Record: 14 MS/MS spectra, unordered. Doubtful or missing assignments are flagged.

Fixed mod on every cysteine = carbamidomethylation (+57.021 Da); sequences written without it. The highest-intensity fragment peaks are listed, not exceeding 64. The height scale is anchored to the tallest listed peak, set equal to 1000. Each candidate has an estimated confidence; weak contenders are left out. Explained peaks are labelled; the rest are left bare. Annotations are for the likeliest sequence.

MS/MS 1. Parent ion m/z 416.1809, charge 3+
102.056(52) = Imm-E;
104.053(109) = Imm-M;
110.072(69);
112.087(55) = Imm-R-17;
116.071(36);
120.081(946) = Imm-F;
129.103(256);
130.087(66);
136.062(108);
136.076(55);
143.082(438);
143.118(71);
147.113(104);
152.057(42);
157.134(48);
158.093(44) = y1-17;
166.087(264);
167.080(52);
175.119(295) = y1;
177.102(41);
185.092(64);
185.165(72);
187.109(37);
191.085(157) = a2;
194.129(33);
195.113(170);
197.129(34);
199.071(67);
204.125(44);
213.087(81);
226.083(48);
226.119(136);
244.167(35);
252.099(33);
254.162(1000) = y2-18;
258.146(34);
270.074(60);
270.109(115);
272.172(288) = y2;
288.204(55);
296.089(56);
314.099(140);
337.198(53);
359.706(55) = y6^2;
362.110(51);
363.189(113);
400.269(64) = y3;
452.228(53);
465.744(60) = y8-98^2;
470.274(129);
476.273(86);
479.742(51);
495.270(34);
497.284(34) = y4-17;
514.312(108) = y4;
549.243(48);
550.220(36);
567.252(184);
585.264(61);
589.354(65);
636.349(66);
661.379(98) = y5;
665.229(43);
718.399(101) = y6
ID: SMT(+79.97)EGFNKPR, probability 80% / S(+79.97)MTEGFNKPR, probability 20%
The peaks do not settle the modification site.

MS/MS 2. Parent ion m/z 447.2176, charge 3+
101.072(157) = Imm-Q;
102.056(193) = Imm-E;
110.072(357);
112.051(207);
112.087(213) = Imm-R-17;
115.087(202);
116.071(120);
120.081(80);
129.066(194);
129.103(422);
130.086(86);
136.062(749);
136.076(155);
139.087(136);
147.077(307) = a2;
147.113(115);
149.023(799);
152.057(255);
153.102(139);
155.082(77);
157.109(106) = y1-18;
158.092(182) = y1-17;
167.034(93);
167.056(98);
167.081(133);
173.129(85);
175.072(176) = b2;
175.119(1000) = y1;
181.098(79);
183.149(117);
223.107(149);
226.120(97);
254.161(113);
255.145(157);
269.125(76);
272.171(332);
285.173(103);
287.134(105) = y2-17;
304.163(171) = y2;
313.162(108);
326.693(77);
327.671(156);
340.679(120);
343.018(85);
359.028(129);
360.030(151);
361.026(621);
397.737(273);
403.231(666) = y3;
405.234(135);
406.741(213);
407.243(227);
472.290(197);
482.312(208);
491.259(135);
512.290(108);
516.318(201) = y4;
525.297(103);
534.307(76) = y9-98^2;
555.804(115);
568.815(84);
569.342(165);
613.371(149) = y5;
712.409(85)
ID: SSQRTS(+79.97)PIVER, probability 90% / SSQRT(+79.97)SPIVER, probability 5%
The peaks do not settle the modification site.

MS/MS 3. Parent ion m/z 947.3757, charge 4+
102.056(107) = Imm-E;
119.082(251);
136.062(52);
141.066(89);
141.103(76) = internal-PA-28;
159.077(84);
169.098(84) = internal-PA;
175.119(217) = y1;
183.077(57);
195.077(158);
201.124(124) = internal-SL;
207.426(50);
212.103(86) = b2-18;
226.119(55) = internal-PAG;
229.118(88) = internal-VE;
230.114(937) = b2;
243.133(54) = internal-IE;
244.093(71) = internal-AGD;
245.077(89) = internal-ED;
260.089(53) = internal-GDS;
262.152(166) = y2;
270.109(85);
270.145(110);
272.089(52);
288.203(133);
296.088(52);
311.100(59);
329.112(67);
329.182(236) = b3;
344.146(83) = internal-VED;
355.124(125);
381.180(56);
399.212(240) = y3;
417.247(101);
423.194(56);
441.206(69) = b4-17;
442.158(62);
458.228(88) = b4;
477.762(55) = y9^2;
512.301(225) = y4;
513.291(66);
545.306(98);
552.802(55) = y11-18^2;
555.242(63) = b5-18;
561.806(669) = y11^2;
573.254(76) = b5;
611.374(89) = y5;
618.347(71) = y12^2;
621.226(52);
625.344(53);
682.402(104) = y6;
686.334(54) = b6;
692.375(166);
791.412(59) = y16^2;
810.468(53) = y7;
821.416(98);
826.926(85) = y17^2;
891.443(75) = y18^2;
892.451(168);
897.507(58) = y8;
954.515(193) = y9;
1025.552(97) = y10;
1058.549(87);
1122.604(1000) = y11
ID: TQVEDLDNS(+79.97)S(+79.97)DDES(+79.97)DIEAGDSSLPAGSQAVIHSR as its M+2 isotope, probability 95%

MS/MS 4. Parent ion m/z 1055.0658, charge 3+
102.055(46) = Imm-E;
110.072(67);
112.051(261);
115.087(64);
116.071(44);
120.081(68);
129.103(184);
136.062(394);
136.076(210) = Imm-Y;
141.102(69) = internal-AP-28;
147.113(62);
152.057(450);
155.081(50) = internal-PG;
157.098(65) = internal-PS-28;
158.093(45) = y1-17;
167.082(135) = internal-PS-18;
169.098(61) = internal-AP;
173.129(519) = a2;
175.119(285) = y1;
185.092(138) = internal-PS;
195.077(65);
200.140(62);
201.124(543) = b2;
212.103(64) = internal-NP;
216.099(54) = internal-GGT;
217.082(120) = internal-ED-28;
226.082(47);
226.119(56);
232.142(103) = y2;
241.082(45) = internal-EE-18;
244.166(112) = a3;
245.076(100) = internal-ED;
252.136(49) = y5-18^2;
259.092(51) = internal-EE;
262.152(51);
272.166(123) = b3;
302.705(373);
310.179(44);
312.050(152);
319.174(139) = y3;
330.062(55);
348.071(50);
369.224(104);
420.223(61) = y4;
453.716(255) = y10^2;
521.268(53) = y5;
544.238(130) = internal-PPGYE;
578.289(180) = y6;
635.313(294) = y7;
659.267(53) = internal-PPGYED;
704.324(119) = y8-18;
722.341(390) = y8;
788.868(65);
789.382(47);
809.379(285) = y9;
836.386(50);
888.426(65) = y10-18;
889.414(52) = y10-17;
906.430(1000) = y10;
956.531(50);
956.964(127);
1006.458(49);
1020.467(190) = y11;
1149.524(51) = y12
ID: SIAPPGYEDLS(+79.97)DS(+79.97)DYDEENPSSGGTTSGR, probability 85% / SIAPPGYEDLS(+79.97)DSDY(+79.97)DEENPSSGGTTSGR, probability 5%
The peaks do not settle the modification site.

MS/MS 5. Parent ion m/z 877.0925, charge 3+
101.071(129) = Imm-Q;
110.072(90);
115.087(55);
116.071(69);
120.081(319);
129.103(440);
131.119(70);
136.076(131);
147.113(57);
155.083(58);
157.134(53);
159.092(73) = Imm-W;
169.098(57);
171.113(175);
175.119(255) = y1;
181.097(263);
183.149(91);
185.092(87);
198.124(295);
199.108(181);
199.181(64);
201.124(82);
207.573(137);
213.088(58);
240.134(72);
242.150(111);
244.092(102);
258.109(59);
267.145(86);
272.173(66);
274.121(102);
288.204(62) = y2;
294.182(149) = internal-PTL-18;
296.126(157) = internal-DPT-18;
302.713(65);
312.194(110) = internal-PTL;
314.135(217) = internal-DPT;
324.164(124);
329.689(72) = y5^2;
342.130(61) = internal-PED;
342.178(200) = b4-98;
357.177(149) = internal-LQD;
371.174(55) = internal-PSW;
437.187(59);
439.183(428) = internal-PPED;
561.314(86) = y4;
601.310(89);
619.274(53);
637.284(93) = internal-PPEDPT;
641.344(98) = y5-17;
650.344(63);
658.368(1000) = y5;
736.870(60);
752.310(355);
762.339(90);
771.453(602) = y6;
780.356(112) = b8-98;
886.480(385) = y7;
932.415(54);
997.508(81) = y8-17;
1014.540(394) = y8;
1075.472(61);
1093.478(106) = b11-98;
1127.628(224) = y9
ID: GSS(+79.97)KPPEDPTDPTLLQDIPSWLR, probability 55% / GS(+79.97)SKPPEDPTDPTLLQDIPSWLR, probability 40%
The peaks do not settle the modification site.

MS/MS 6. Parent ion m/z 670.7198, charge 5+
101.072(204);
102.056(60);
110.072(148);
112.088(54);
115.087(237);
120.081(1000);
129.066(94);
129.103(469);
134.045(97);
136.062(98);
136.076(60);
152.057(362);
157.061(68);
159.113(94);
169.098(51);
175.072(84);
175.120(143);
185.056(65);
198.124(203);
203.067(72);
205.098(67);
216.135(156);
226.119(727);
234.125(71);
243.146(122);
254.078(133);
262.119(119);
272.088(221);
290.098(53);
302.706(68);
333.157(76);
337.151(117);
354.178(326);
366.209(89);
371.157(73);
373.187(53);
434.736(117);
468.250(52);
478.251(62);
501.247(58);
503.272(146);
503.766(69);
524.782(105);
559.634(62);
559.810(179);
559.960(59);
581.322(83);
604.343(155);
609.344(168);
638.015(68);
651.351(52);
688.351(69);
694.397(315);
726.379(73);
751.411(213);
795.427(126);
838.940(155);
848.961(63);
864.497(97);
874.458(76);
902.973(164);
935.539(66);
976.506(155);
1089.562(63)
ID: unidentified

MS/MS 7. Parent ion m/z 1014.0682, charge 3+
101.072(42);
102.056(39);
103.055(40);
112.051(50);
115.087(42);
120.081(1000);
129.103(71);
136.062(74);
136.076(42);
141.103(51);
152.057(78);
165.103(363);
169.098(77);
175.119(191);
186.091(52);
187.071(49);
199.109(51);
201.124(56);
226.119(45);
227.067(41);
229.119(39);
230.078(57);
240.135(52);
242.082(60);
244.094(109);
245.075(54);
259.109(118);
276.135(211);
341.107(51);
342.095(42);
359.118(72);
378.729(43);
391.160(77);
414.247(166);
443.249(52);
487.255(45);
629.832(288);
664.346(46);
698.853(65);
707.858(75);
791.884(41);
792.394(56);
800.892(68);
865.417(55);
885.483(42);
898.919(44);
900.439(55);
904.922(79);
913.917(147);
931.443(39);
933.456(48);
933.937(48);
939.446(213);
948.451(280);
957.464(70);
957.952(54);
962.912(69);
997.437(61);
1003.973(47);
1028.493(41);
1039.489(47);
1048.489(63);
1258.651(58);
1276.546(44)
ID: no peptide assigned

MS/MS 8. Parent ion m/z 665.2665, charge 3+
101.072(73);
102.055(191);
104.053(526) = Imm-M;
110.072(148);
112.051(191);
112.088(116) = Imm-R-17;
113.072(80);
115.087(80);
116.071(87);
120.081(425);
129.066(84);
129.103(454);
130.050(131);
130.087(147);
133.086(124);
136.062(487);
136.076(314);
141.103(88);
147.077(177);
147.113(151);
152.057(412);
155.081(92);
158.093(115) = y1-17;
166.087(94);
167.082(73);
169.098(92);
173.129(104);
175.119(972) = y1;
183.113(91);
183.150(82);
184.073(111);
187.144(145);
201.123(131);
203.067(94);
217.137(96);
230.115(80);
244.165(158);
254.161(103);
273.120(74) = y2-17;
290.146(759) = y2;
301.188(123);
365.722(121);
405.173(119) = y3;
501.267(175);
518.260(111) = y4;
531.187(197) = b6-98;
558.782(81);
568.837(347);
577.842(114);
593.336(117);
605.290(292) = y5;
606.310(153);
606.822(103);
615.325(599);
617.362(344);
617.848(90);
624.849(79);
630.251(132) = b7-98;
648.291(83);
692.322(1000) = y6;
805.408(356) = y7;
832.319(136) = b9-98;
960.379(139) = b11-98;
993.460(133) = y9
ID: ASMS(+79.97)GDVSDAGMISSLDDR, probability 50% / AS(+79.97)MSGDVSDAGMISSLDDR, probability 40% / ASMSGDVS(+79.97)DAGMISSLDDR, probability 5%
The peaks do not settle the modification site.

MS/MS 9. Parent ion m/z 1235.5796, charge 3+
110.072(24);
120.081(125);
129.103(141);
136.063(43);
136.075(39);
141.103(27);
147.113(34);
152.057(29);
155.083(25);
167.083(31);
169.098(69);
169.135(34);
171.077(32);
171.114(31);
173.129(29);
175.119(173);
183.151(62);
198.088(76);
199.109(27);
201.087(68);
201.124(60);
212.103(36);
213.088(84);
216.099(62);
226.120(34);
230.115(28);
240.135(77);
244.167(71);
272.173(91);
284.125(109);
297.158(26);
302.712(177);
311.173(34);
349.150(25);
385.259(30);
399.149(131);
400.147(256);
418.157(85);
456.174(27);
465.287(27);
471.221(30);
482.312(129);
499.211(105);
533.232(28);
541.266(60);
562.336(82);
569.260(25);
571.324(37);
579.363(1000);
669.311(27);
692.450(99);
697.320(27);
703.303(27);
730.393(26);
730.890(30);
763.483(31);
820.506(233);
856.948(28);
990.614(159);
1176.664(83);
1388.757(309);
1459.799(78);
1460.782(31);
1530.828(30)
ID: unidentified

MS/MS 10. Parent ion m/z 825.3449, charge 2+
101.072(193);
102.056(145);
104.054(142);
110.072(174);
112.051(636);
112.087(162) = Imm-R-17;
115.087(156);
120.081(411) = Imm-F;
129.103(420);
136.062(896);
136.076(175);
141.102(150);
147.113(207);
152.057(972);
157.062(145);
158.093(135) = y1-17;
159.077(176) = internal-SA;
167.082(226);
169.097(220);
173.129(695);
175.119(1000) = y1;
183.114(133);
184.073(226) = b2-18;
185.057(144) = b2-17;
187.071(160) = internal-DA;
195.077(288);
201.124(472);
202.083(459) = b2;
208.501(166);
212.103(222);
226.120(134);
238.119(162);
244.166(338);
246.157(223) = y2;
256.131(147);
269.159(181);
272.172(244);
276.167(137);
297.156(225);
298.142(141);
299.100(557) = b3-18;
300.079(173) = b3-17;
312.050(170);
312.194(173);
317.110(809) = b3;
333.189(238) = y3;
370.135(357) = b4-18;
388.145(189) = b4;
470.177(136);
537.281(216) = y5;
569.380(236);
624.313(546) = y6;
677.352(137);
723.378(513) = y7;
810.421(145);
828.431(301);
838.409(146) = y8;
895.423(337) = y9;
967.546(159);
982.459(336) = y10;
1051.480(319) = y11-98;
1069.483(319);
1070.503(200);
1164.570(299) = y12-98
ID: SNDALS(+79.97)SGDVSGFSAR, probability 98%

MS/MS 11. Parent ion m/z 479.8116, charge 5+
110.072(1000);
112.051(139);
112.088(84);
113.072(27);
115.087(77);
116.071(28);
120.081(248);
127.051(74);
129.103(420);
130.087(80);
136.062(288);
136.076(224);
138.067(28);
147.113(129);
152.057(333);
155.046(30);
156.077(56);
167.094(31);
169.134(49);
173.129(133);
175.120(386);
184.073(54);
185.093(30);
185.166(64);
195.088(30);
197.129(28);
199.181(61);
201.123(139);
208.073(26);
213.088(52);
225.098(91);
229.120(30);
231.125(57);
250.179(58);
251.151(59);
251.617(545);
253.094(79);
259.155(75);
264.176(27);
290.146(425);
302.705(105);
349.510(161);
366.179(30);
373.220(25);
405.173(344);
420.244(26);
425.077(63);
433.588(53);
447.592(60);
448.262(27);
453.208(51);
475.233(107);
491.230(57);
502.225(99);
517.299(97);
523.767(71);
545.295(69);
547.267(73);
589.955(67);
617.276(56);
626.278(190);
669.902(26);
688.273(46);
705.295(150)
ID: no reliable match

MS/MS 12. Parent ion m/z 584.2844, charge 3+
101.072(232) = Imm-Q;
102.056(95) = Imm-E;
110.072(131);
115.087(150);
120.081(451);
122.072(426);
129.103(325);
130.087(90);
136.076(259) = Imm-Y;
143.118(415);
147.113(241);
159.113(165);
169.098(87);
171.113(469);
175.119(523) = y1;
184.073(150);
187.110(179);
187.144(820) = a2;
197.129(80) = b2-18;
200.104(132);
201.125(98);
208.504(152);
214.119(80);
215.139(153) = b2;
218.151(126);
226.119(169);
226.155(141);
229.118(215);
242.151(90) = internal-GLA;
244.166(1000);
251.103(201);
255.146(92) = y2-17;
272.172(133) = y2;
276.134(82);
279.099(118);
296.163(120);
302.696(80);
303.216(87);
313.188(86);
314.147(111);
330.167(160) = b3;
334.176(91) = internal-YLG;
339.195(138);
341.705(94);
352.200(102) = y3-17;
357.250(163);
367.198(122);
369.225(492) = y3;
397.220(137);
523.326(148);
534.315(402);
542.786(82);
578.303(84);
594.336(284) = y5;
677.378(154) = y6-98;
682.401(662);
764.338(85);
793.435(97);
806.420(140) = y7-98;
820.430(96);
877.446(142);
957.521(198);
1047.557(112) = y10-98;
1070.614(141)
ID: TLDYLGLAET(+79.97)PQPPR, probability 99%

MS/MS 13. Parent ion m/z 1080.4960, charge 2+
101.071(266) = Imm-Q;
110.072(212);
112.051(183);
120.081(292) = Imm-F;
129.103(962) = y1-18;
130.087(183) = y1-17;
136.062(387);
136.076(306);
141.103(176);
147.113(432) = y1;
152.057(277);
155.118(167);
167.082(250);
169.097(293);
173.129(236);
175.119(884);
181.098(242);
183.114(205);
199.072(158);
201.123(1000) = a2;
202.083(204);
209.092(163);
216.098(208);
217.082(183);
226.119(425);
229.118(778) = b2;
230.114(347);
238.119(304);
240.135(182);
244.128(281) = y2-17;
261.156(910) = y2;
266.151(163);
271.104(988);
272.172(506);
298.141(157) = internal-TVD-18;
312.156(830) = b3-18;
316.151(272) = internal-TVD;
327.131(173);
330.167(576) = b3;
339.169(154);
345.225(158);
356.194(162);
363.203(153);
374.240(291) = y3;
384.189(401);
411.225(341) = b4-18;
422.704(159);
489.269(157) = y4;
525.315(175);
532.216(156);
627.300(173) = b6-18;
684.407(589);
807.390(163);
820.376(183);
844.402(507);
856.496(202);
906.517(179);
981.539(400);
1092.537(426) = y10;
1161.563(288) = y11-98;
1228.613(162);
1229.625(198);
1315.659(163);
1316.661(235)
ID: DLTVDTQKS(+79.97)PSTGNFDINK, probability 98%

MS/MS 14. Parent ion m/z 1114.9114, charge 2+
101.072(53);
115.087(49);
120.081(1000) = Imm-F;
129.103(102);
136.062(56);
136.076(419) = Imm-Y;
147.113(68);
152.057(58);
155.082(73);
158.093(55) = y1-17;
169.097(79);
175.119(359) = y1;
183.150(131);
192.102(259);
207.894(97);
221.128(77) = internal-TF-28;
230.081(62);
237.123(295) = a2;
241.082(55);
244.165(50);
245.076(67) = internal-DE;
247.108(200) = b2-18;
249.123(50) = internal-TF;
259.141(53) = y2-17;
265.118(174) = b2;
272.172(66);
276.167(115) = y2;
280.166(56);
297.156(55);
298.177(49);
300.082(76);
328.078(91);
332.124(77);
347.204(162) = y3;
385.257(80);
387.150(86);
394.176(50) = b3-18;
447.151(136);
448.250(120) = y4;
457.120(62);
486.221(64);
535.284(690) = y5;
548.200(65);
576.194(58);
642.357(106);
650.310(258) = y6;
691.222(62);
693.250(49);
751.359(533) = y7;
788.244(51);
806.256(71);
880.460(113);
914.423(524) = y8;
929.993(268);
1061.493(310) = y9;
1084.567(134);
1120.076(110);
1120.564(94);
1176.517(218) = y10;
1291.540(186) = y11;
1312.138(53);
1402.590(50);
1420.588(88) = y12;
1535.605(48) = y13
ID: YTFS(+79.97)DDEDDFYTDSTATR, probability 90% / YT(+79.97)FSDDEDDFYTDSTATR, probability 10%
The peaks do not settle the modification site.

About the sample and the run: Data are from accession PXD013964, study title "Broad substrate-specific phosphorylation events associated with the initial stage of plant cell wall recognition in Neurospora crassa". In terms of species, the sample is from Neurospora crassa. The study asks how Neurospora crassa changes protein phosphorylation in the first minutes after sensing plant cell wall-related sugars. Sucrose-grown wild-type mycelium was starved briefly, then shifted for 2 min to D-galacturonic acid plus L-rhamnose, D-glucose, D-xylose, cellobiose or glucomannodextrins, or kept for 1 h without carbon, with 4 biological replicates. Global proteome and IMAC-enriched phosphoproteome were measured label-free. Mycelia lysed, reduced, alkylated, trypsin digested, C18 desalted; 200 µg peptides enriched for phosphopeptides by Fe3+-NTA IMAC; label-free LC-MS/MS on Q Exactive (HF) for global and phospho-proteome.